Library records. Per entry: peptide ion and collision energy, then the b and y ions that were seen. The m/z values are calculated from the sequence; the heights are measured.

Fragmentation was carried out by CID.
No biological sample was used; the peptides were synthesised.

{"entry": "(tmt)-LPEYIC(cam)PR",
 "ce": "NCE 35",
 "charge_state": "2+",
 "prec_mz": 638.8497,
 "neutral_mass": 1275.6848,
 "mz": [272.17,343.25,432.20,467.73,545.29,569.35,708.35,732.41,837.39,845.50,934.45,1005.53,1102.58],
 "int": [0.020,0.330,0.040,0.020,0.020,0.120,0.190,0.080,0.020,0.100,1.000,0.090,0.010],
 "label": ["y2","b1","y3","y7++","y4","b3","y5","b4","y6","b5","y7","b6","b7"]}

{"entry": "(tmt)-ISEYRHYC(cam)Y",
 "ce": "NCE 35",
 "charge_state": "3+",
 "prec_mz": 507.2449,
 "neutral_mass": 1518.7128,
 "mz": [182.08,342.11,343.25,399.67,430.29,439.75,481.20,559.33,589.81,642.23,669.83,722.39,878.49],
 "int": [0.082,0.219,0.055,0.192,0.027,0.301,0.753,0.507,1.000,0.027,0.726,0.027,0.027],
 "label": ["y1","y2","b1","y5++","b2","b5++","y6++","b3","b7++","y4","b8++","b4","b5"]}

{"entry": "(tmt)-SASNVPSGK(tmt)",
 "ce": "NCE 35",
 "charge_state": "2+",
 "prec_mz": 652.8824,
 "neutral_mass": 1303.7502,
 "mz": [317.20,376.28,388.24,433.30,459.27,475.27,520.33,589.31,617.38,688.38,716.45,830.49,872.47,917.53,929.49,988.56],
 "int": [0.080,0.090,0.060,0.040,0.020,0.070,0.050,0.400,1.000,0.480,0.090,0.040,0.020,0.170,0.020,0.070],
 "label": ["b1","y1","b2","y2","y7++","b3","y3","b4","y4","b5","y5","y6","b7","y7","b8","y8"]}

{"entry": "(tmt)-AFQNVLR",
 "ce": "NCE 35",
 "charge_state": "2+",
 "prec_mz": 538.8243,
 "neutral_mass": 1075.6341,
 "mz": [175.12,301.21,448.28,501.31,576.33,629.37,690.38,776.44,789.45,902.53],
 "int": [0.727,0.182,0.182,0.091,0.182,0.091,0.727,0.455,1.000,0.818],
 "label": ["y1","b1","b2","y4","b3","y5","b4","y6","b5","b6"]}

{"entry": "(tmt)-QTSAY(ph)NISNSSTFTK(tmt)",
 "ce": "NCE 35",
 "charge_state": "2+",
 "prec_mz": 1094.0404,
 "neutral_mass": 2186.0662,
 "mz": [358.23,376.28,459.28,477.32,546.31,607.33,617.35,624.39,725.44,812.47,821.39,860.38,864.91,899.50,915.43,974.42,1013.55,1087.50,1100.58,1174.53,1213.66,1288.58,1327.71,1375.61,1462.64,1570.74,1641.77,1710.76,1728.80,1811.81,1829.85],
 "int": [0.460,0.650,0.420,0.540,0.340,0.050,0.360,0.540,0.310,0.620,0.060,0.340,0.080,0.730,0.040,0.710,1.000,0.030,0.650,0.090,0.390,0.400,0.540,0.130,0.020,0.330,0.270,0.230,0.410,0.120,0.360],
 "label": ["b1","y1","b2","y2","b3","y9++","b4","y3","y4","y5","y12++","b5","y13++","y6","y14++","b6","y7","b7","y8","b8","y9","b9","y10","b10","b11","y11","y12","b13","y13","b14","y14"]}

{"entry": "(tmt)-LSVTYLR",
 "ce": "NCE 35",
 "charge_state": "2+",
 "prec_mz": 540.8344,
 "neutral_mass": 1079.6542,
 "mz": [175.12,276.66,288.20,343.25,430.29,451.27,529.35,552.31,630.40,651.38,738.41,793.47,906.55],
 "int": [0.310,0.020,0.040,0.300,0.210,0.290,0.210,0.110,0.650,0.150,0.820,1.000,0.580],
 "label": ["y1","y4++","y2","b1","b2","y3","b3","y4","b4","y5","y6","b5","b6"]}

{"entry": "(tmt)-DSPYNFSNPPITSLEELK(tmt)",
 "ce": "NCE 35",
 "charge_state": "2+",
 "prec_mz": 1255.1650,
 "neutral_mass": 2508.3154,
 "mz": [376.28,432.23,489.36,618.40,678.40,692.35,747.45,806.39,860.53,909.50,947.56,953.46,1039.55,1040.49,1048.61,1154.53,1161.69,1258.75,1355.80,1461.72,1469.84,1556.87,1562.77,1649.80,1703.94,1762.88,1817.98,1891.93],
 "int": [0.050,0.050,0.080,0.080,0.020,0.060,0.060,0.130,0.040,0.010,0.090,0.170,0.020,0.110,0.140,0.790,0.020,0.010,1.000,0.060,0.110,0.150,0.030,0.010,0.070,0.020,0.040,0.030],
 "label": ["y1","b2","y2","y3","y10++","b4","y4","b5","y5","y14++","y6","b6","y16++","b7","y7","b8","y8","y9","y10","b11","y11","y12","b12","b13","y13","b14","y14","b15"]}

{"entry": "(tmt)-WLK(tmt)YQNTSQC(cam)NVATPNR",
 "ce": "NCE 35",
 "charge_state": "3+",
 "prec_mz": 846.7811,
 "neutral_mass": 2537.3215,
 "mz": [329.19,386.21,416.25,443.80,487.26,525.33,529.33,530.25,558.30,573.77,589.36,624.29,646.38,657.37,696.91,740.42,745.34,771.41,804.45,826.88,884.47,886.59,931.44,941.49,991.02,1005.50,1026.54,1049.65,1059.50,1062.05,1077.06,1125.59,1146.53,1177.71,1182.61,1247.58,1291.76,1361.62,1392.80,1479.84,1489.68,1607.89,1652.74],
 "int": [0.010,0.521,0.275,0.367,0.337,0.286,0.235,0.112,0.551,0.051,0.612,0.071,0.673,0.204,0.500,0.398,0.031,0.357,0.623,0.602,0.265,0.082,0.347,0.908,0.939,0.275,1.000,0.082,0.286,0.633,0.561,0.051,0.561,0.122,0.531,0.224,0.092,0.204,0.071,0.051,0.082,0.031,0.051],
 "label": ["y6++","y3","b1","b3++","y4","b4++","b2","y9++","y5","y10++","b5++","y11++","b6++","y6","b7++","b8++","y13++","y7","b9++","y14++","b10++","b3","y8","b11++","b12++","y15++","b13++","b4","y9","y16++","b14++","b15++","y10","b5","b16++","y11","b6","y12","b7","b8","y13","b9","y14"]}